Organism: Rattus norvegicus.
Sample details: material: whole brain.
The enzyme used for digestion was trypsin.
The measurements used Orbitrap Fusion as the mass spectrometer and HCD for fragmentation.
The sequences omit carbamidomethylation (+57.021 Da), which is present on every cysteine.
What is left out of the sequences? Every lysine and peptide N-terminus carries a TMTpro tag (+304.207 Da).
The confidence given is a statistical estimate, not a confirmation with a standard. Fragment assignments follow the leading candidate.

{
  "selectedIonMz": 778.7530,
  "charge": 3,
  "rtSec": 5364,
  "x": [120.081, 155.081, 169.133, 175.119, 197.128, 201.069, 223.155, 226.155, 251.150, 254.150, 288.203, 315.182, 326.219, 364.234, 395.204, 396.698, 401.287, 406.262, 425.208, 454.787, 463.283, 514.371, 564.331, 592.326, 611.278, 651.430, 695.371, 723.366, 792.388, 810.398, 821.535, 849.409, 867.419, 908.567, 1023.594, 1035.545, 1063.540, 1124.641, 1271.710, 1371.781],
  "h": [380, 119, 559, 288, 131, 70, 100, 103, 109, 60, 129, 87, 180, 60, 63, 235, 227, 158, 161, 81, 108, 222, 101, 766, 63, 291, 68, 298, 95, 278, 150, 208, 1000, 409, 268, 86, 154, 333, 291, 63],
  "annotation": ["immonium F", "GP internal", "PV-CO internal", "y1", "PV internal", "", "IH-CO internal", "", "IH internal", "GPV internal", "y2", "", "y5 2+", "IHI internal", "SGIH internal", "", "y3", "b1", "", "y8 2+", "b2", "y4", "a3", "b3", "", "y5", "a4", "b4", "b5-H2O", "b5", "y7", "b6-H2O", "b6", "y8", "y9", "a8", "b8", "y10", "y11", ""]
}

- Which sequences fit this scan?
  {"TGEMSGPVFTDSGIHIILR": "99%"}